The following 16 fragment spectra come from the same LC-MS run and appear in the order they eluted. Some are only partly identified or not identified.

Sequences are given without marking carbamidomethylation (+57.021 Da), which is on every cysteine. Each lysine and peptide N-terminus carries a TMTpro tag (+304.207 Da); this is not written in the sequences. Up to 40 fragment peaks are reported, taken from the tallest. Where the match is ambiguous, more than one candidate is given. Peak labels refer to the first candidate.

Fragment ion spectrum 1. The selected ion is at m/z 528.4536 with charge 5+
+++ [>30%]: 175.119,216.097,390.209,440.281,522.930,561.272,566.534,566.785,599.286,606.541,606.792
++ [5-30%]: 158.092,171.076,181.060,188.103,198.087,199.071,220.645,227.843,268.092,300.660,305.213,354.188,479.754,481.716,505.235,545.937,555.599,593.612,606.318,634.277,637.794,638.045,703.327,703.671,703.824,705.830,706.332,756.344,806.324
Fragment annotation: 175.119 -> y1 +R | 390.209 -> y3 +QS | 505.235 -> y4 +D | 634.277 -> y5 +E | 806.324 -> y7 +GD | 481.716 -> y8++ +R | 522.930 -> y11+++ +GKD | 561.272 -> y12+++ +N(+0.98) | 599.286 -> y13+++ +N | 158.092 -> y1-NH3 | 305.213 -> tag ion
Suggested sequence: TNCYNN(+0.98)GKDRGDEDQSR
ID confidence: about even
Next best: TNCYN(+0.98)NGKDRGDEDQSR (less likely); TN(+0.98)CYNNGKDRGDEDQSR (less likely)

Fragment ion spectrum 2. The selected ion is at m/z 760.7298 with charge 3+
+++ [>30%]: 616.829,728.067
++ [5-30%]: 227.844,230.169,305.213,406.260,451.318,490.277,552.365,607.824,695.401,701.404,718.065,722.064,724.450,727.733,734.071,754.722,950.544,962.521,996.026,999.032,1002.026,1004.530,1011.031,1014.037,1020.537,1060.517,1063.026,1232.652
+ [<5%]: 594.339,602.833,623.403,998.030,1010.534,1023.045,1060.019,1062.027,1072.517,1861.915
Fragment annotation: 451.318 -> y1 +K | 552.365 -> y2 +T | 623.403 -> y3 +A | 724.450 -> y4 +T | 950.544 -> y6 +PE | 406.260 -> b1 +T | 594.339 -> b3 +TS | 490.277 -> b6++ +TQR | 962.521 -> b6-NH3 | 1232.652 -> b9-H3PO4 | 616.829 -> b9-H3PO4++ | 728.067 -> precursor-H3PO4+++ | 754.722 -> precursor-H2O+++ | 305.213 -> tag ion
Suggested sequence: TTSTQRPSS(+79.97)PETATK
ID confidence: highly likely
Next best: TTSTQRPS(+79.97)SPETATK (less likely)
The site of the modification is ambiguous.

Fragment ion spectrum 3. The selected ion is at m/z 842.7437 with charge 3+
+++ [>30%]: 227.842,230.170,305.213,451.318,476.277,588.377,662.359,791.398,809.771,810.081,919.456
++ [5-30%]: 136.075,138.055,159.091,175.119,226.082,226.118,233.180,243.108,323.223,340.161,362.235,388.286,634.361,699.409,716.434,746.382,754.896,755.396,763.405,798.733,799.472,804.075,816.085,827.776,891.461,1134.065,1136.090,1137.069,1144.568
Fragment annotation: 451.318 -> y1 +K | 588.377 -> y2 +H | 716.434 -> y3 +Q | 362.235 -> b1 +G | 476.277 -> b2 +N | 662.359 -> b3 +W | 791.398 -> b4 +E | 919.456 -> b5 +Q | 1144.568 -> b7 +PQ | 699.409 -> y3-NH3 | 799.472 -> y4-H3PO4 | 754.896 -> y10-H3PO4++ | 634.361 -> a3 | 763.405 -> a4 | 891.461 -> a5 | 226.118 -> internal QP | 243.108 -> internal QN | 340.161 -> internal PQN | 159.091 -> immonium W | 305.213 -> tag ion | 755.396 -> y10-H3PO4++ iso1
Suggested sequence: GNWEQPQNQNQT(+79.97)QHK with an M+1 precursor
ID confidence: almost certain

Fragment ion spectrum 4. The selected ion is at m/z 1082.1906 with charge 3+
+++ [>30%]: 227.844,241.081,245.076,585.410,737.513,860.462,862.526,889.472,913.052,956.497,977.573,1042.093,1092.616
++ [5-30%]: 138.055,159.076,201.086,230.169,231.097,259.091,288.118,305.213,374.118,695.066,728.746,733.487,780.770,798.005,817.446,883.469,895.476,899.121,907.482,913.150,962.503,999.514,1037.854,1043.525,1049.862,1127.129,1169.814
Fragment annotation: 737.513 -> b1 +K | 1169.814 -> b2 +K | 585.410 -> b2++ | 733.487 -> b5++ +PAQ | 798.005 -> b6++ +E | 862.526 -> b7++ +E | 913.052 -> b8++ +T | 977.573 -> b9++ +E | 1042.093 -> b10++ +E | 1092.616 -> b11++ +T | 245.076 -> y2-H2O | 374.118 -> y3-H2O | 1127.129 -> b12-H3PO4++ | 159.076 -> internal SA | 201.086 -> internal AE | 231.097 -> internal ET | 241.081 -> internal EE-H2O | 259.091 -> internal EE | 288.118 -> internal ESA | 305.213 -> tag ion
Suggested sequence: KKPAQEETEETS(+79.97)SQESAEED
ID confidence: less likely
Next best: KKPAQEETEETSSQES(+79.97)AEED (less likely); KKPAQEETEETSS(+79.97)QESAEED (less likely); KKPAQEETEET(+79.97)SSQESAEED (less likely)
The site of the modification is ambiguous.

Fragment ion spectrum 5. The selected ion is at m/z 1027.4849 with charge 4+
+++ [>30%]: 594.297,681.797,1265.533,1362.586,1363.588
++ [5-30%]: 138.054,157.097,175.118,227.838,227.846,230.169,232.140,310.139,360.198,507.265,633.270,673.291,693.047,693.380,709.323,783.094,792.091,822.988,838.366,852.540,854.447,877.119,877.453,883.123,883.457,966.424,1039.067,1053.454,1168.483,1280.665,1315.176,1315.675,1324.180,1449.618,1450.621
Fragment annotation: 175.118 -> y1 +R | 232.140 -> y2 +G | 360.198 -> y3 +Q | 507.265 -> y4 +F | 594.297 -> y5 +S | 709.323 -> y6 +D | 838.366 -> y7 +E | 966.424 -> y8 +Q | 1053.454 -> y9 +S | 1168.483 -> y10 +D | 1265.533 -> y11 +P | 633.270 -> y11++ | 1362.586 -> y12 +P | 681.797 -> y12++ | 1449.618 -> y13 +S | 852.540 -> b2 +KN(+0.98) | 1280.665 -> b17-H3PO4++ | 1324.180 -> b18-H3PO4++ | 310.139 -> internal PPD | 1363.588 -> y12 iso1 | 1450.621 -> y13 iso1
Suggested sequence: KN(+0.98)KGT(+79.97)SDSSSGNVSEGESPPDSQEDSFQGR
ID confidence: more likely than not
Next best: KNKGT(+79.97)SDSSSGN(+0.98)VSEGESPPDSQEDSFQGR (less likely)

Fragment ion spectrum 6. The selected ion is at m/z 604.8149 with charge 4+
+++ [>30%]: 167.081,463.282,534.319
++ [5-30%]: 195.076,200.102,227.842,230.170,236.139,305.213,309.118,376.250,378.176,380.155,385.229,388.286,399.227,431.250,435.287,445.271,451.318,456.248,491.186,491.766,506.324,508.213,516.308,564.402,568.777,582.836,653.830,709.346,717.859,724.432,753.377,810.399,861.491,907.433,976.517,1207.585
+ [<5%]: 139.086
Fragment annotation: 451.318 -> y1 +K | 564.402 -> y2 +L | 724.432 -> y3 +C | 861.491 -> y4 +H | 431.250 -> y4++ | 976.517 -> y5 +D | 568.777 -> y6++ +C | 1207.585 -> y7 +A | 653.830 -> y8++ +V | 717.859 -> y9++ +Q | 753.377 -> y10++ +A | 810.399 -> y11++ +N | 376.250 -> b1 +A | 463.282 -> b2 +S | 534.319 -> b3 +A | 709.346 -> y9-NH3++ | 445.271 -> b2-H2O | 516.308 -> b3-H2O | 435.287 -> a2 | 506.324 -> a3 | 139.086 -> internal PS(-18.01)-CO | 167.081 -> internal PS(-18.01) | 200.102 -> internal AQ | 378.176 -> internal PS(-18.01)PN | 305.213 -> tag ion
Suggested sequence: ASAPS(-18.01)PNAQVACDHCLK
ID confidence: highly likely

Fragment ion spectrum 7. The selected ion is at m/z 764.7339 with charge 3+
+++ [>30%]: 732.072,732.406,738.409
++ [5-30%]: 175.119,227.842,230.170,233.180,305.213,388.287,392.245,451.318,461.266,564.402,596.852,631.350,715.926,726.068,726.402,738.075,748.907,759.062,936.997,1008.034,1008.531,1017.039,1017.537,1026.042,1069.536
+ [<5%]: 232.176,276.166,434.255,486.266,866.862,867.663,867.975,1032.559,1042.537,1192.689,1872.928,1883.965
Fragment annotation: 175.119 -> y1 +R | 276.166 -> y2 +T | 631.350 -> y5 +QNL | 1192.689 -> y7 +KE | 596.852 -> y7++ | 392.245 -> b1 +S | 486.266 -> y4-NH3 | 461.266 -> b2-H3PO4 | 732.072 -> precursor-H3PO4+++ | 759.062 -> precursor-NH3+++ | 305.213 -> tag ion | 732.406 -> precursor-H3PO4+++ iso1
Suggested sequence: SS(+79.97)QGLQDKEQNLTR
ID confidence: highly likely

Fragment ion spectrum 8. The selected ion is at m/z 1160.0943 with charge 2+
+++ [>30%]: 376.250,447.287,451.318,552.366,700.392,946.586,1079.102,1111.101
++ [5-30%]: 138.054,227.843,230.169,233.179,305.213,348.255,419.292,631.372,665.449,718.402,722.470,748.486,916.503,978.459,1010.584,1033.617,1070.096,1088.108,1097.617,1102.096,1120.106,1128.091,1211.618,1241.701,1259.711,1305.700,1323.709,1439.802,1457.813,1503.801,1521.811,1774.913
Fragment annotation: 451.318 -> y1 +K | 552.366 -> y2 +T | 665.449 -> y3 +L | 1010.584 -> y6 +PTM(+15.99) | 1097.617 -> y7 +S | 1323.709 -> y9 +PE | 1521.811 -> y11 +PT | 376.250 -> b1 +A | 447.287 -> b2 +A | 631.372 -> b4 +PS | 748.486 -> y4-CH4SO | 946.586 -> y6-CH4SO | 1033.617 -> y7-CH4SO | 1259.711 -> y9-CH4SO | 1305.700 -> y9-H2O | 1457.813 -> y11-CH4SO | 1503.801 -> y11-H2O | 1774.913 -> y14-H3PO4 | 700.392 -> b5-H3PO4 | 978.459 -> b7-H2O | 1211.618 -> b10-H3PO4 | 348.255 -> a1 | 419.292 -> a2 | 1111.101 -> precursor-H3PO4++ | 1128.091 -> precursor-CH4SO++ | 305.213 -> tag ion
Suggested sequence: AAPSS(+79.97)PTPESPTM(+15.99)LTK
ID confidence: more likely than not
Next best: AAPSSPT(+79.97)PESPTM(+15.99)LTK (less likely)
The site of the modification is ambiguous.

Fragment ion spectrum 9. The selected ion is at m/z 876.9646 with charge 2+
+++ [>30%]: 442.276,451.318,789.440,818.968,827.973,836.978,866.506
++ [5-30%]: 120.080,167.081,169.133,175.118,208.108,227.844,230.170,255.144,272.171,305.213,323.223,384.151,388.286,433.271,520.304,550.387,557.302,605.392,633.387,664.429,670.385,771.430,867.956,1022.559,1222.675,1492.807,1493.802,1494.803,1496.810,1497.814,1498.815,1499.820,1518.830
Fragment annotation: 175.118 -> y1 +R | 272.171 -> y2 +P | 442.276 -> y4 +AV | 557.302 -> y5 +D | 670.385 -> y6 +L | 866.506 -> y8 +PV | 433.271 -> b1 +Q | 520.304 -> b2 +S | 633.387 -> b3 +I | 255.144 -> y2-NH3 | 1022.559 -> y10-H3PO4 | 1222.675 -> y12-H3PO4 | 789.440 -> b5-H3PO4 | 605.392 -> a3 | 827.973 -> precursor-H3PO4++ | 867.956 -> precursor-H2O++ | 305.213 -> tag ion
Suggested sequence: QSISS(+79.97)PVLDAVPR
ID confidence: more likely than not
Next best: QSIS(+79.97)SPVLDAVPR (less likely)
The site of the modification is ambiguous.

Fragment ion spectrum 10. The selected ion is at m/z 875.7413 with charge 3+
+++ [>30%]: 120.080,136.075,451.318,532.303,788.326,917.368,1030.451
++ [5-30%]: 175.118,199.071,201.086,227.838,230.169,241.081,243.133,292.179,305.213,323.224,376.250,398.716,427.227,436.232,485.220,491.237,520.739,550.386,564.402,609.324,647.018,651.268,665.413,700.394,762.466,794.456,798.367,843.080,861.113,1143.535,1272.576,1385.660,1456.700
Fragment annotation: 175.118 -> y1 +R | 491.237 -> y4 +GVC | 651.268 -> y5 +C | 788.326 -> y6 +H | 917.368 -> y7 +E | 1030.451 -> y8 +L | 1143.535 -> y9 +L | 1272.576 -> y10 +E | 1385.660 -> y11 +L | 1456.700 -> y12 +A | 376.250 -> b1 +A | 798.367 -> b5 | 532.303 -> b3-H3PO4 | 700.394 -> b5-H3PO4 | 843.080 -> precursor-H3PO4+++ | 201.086 -> internal AE | 243.133 -> internal LE | 305.213 -> tag ion
Suggested sequence: ASS(+79.97)PAGGGAEALELLEHCGVCR
ID confidence: highly likely
Next best: AS(+79.97)SPAGGGAEALELLEHCGVCR (less likely)
The site of the modification is ambiguous.

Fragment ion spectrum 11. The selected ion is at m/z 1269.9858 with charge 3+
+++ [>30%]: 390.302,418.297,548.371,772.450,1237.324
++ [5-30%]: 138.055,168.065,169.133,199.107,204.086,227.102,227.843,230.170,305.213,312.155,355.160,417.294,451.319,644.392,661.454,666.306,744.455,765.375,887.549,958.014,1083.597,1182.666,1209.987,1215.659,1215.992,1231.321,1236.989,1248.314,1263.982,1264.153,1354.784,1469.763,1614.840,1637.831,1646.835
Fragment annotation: 451.319 -> y1 +K | 548.371 -> y2 +P | 661.454 -> y3 +L | 887.549 -> y5 +PE | 1354.784 -> y9 | 418.297 -> b1 +L | 644.392 -> b3 +PE | 772.450 -> b4 +Q | 1083.597 -> b7 +PVD | 1182.666 -> b8 +V | 958.014 -> y14-H3PO4++ | 1264.153 -> y20-H3PO4++ | 390.302 -> a1 | 744.455 -> a4 | 1236.989 -> precursor-H3PO4+++ | 1248.314 -> precursor-CH4SO+++ | 1263.982 -> precursor-NH3+++ | 199.107 -> internal PE-CO | 227.102 -> internal PE | 312.155 -> internal PVD | 355.160 -> internal PEQ | 666.306 -> internal PEQPVD | 305.213 -> tag ion | 1237.324 -> precursor-H3PO4+++ iso1
Suggested sequence: LPEQPVDVPSEIADSS(+79.97)M(+15.99)TRPQELPELPK with an M+1 precursor
ID confidence: less likely
Next best: LPEQPVDVPSEIADS(+79.97)SM(+15.99)TRPQELPELPK with an M+1 precursor (less likely); LPEQPVDVPSEIADSSM(+15.99)T(+79.97)RPQELPELPK with an M+1 precursor (less likely)
The site of the modification is ambiguous.

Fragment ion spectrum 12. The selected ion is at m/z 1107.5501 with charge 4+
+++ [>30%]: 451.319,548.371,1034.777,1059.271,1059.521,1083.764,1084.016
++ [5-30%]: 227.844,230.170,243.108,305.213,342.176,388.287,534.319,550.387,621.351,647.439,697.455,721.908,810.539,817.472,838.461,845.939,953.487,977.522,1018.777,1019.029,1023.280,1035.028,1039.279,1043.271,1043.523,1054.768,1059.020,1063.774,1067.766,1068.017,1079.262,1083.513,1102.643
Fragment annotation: 451.319 -> y1 +K | 548.371 -> y2 +P | 647.439 -> y3 +V | 838.461 -> b5 | 953.487 -> b6 +N(+0.98) | 721.908 -> b8++ +GK | 977.522 -> b13++ | 342.176 -> internal VNQ | 305.213 -> tag ion
Suggested sequence: GLSFEN(+0.98)GKGPELDS(+79.97)VM(+15.99)NSENDELNGVNQVVPK with an M+1 precursor
ID confidence: about even

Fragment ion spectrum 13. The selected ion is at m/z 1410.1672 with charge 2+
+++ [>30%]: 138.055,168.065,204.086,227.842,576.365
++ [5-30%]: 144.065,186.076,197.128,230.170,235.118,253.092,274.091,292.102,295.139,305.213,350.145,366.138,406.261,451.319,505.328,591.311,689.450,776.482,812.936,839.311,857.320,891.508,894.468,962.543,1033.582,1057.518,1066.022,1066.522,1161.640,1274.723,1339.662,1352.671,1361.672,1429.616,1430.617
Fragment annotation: 591.311 -> y6 | 406.261 -> b1 +T | 505.328 -> b2 +V | 576.365 -> b3 +A | 689.450 -> b4 +I | 776.482 -> b5 +S | 891.508 -> b6 +D | 962.543 -> b7 +A | 1033.582 -> b8 +A | 1161.640 -> b9 +Q | 1274.723 -> b10 +L | 1066.022 -> b17-H3PO4++ | 350.145 -> internal PHD | 305.213 -> tag ion | 1066.522 -> b17-H3PO4++ iso1
Suggested sequence: TVAISDAAQLPHDYCTT(+79.97)PGGTLF
ID confidence: more likely than not
Next best: TVAISDAAQLPHDYCT(+79.97)TPGGTLF (less likely)
The site of the modification is ambiguous.

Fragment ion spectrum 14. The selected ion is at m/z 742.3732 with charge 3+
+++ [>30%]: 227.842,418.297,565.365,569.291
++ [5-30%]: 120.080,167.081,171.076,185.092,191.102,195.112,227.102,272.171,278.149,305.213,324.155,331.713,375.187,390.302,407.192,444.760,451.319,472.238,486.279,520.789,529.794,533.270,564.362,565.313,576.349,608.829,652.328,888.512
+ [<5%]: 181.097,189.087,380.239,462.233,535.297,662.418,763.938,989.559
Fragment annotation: 191.102 -> y2 +TA | 375.187 -> y4 +PS | 472.238 -> y5 +P | 569.291 -> y6 +P | 418.297 -> b1 +I | 565.365 -> b2 +F | 662.418 -> b3 +P | 888.512 -> b5 +PE | 989.559 -> b6 +T | 652.328 -> y7-H2O | 390.302 -> a1 | 167.081 -> internal PS-H2O | 171.076 -> internal ST-H2O | 185.092 -> internal PS | 189.087 -> internal ST | 195.112 -> internal PP | 227.102 -> internal PE | 324.155 -> internal PPE | 120.080 -> immonium F | 305.213 -> tag ion
Suggested sequence: IFPPETS(+79.97)ASVAATPPPSTA
ID confidence: highly likely
Next best: IFPPET(+79.97)SASVAATPPPSTA (less likely)
The site of the modification is ambiguous.

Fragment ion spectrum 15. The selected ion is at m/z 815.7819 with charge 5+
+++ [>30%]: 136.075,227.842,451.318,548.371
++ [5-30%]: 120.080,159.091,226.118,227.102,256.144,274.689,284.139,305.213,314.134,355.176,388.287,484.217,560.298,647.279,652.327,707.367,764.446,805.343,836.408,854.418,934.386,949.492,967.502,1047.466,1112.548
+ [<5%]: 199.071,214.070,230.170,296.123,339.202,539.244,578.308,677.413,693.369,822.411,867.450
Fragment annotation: 451.318 -> y1 +K | 548.371 -> y2 +P | 274.689 -> y2++ | 677.413 -> y3 +E | 764.446 -> y4 +S | 805.343 -> b4 | 934.386 -> b5 +E | 1047.466 -> b6 +L | 560.298 -> b3-H3PO4 | 707.367 -> b4-H3PO4 | 836.408 -> b5-H3PO4 | 949.492 -> b6-H3PO4 | 1112.548 -> b7-H3PO4 | 226.118 -> internal PQ | 227.102 -> internal PE | 256.144 -> internal PW-CO | 284.139 -> internal PW | 296.123 -> internal SPE-H2O | 314.134 -> internal SPE | 339.202 -> internal PQL | 355.176 -> internal PWA | 484.217 -> internal PWAE | 539.244 -> internal PESPQ | 647.279 -> internal PWAEY | 652.327 -> internal PESPQL | 693.369 -> internal PQLPWA | 120.080 -> immonium F | 136.075 -> immonium Y | 159.091 -> immonium W | 305.213 -> tag ion
Suggested sequence: S(+79.97)EGFELYNNSTQN(+0.98)GSPESPQLPWAEYSEPK
ID confidence: about even
Next best: S(+79.97)EGFELYNN(+0.98)STQNGSPESPQLPWAEYSEPK (less likely); S(+79.97)EGFELYN(+0.98)NSTQNGSPESPQLPWAEYSEPK (less likely); S(+79.97)EGFELYNNSTQNGSPESPQLPWAEYSEPK with an M+1 precursor (less likely)
The 1 Da shift has two readings: isotope or deamidation.

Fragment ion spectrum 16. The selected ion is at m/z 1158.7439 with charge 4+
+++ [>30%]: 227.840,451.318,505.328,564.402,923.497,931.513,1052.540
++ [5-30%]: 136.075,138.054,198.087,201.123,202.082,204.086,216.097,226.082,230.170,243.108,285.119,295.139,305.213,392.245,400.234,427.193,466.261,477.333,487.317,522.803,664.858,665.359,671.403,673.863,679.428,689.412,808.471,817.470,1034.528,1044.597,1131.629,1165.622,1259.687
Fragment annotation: 451.318 -> y1 +K | 564.402 -> y2 +L | 679.428 -> y3 +D | 808.471 -> y4 +E | 923.497 -> y5 +D | 1052.540 -> y6 +E | 1165.622 -> y7 +I | 392.245 -> b1 +S | 505.328 -> b2 +L | 689.412 -> b4 +PS | 817.470 -> b5 +Q | 931.513 -> b6 +N | 1044.597 -> b7 +L | 1131.629 -> b8 +S | 1259.687 -> b9 +Q | 1034.528 -> y6-H2O | 487.317 -> b2-H2O | 671.403 -> b4-H2O | 477.333 -> a2 | 198.087 -> internal SQ-H2O | 201.123 -> internal LS | 202.082 -> internal SN | 216.097 -> internal SQ | 243.108 -> internal QN | 427.193 -> internal PSQN | 136.075 -> immonium Y | 305.213 -> tag ion
Suggested sequence: SLPSQNLSQS(+79.97)LSNSFNS(+79.97)S(+79.97)YM(+15.99)SSDNESDIEDEDLK
ID confidence: less likely
Next best: SLPSQNLSQSLSNSFNS(+79.97)S(+79.97)YM(+15.99)SSDNES(+79.97)DIEDEDLK (less likely); SLPSQNLSQSLSNS(+79.97)FNS(+79.97)S(+79.97)YM(+15.99)SSDNESDIEDEDLK (less likely); SLPSQNLSQSLSNSFNS(+79.97)S(+79.97)YM(+15.99)S(+79.97)SDNESDIEDEDLK (less likely)
The site of the modification is ambiguous.

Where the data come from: In terms of species, the sample is from Homo sapiens. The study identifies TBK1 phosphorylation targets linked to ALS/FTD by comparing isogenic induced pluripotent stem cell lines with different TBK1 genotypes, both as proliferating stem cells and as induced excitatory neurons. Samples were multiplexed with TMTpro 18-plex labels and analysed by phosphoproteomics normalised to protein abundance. Cell pellets lysed in guanidine HCl, reduced, alkylated, LysC/trypsin digested, TMTpro 18-plex labelled and pooled; TiO2 phosphopeptide enrichment with flow-through kept; high-pH reversed-phase fractionation; Orbitrap LC-MS/MS with HCD MS2. Experimental condition: method: TMTpro 18-plex, Orbitrap HCD MS2. Peptides were produced with trypsin as the protease. How were the ions fragmented? By HCD.